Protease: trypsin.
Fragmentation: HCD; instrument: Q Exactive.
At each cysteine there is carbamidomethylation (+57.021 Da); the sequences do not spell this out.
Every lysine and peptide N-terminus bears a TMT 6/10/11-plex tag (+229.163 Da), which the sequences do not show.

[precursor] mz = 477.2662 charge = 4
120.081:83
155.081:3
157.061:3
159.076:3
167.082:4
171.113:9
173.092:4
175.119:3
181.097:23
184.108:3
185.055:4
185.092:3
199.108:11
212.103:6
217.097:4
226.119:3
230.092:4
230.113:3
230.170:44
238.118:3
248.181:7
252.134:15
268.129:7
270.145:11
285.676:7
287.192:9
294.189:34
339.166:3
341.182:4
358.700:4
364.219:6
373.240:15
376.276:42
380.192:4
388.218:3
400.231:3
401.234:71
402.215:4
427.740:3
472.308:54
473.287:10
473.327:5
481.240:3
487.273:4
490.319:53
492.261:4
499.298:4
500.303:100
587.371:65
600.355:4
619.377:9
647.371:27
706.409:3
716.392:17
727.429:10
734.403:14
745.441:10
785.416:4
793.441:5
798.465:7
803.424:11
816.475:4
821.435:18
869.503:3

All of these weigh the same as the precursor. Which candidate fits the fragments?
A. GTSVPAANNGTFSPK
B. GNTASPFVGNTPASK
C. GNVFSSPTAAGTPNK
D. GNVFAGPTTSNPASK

Option C. Totals of matched b and y ions: 4 for A, 3 for B, 12 for C and 6 for D.

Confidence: 0.99
Matched peaks: {"376.276": "y1", "490.319": "y2", "587.371": "y3", "294.189": "y3++", "745.441": "y5", "816.475": "y6", "287.192": "b1", "401.234": "b2", "500.303": "b3", "647.371": "b4", "734.403": "b5", "821.435": "b6", "473.287": "y2-NH3", "285.676": "y3-NH3++", "727.429": "y5-H2O", "364.219": "y5-H2O++", "798.465": "y6-H2O", "400.231": "y6-NH3++", "869.503": "y7-H2O", "716.392": "b5-H2O", "803.424": "b6-H2O", "373.240": "a2", "472.308": "a3", "619.377": "a4", "706.409": "a5", "793.441": "a6", "155.081": "internal TA-H2O", "159.076": "internal GT", "167.082": "internal SP-H2O", "171.113": "internal PT-CO", "173.092": "internal TA", "181.097": "internal PT-H2O", "184.108": "internal PN-CO", "185.092": "internal SP", "199.108": "internal PT", "212.103": "internal PN", "230.113": "internal AGT", "252.134": "internal PTA-H2O", "270.145": "internal PTA", "341.182": "internal PTAA", "120.081": "immonium F", "230.170": "tag ion"}